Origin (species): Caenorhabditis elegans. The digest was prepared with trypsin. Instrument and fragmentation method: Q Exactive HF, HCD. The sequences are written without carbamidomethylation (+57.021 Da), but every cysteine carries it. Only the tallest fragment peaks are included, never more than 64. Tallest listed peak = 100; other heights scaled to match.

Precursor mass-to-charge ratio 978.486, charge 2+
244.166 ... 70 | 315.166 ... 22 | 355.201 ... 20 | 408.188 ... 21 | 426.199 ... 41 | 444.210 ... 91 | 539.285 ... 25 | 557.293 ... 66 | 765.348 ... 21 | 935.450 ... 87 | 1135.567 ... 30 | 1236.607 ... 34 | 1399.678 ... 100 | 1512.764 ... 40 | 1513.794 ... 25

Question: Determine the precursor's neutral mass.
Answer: It comes to 1954.957 Da, via (m/z − 1.00728) × 2.

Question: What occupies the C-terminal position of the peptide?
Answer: K = lysine.

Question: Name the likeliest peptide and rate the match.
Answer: EGKEIYTTVGIDYNEPK, probability 99%

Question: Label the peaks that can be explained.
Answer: 1399.678: y12 | 444.210: b4 | 935.450: y8 | 244.166: y2 | 557.293: b5 | 426.199: b4-H2O | 1512.764: y13 | 1236.607: y11 | 1135.567: y10 | 539.285: b5-H2O | 315.166: b3 | 765.348: y6 | 355.201: y3-H2O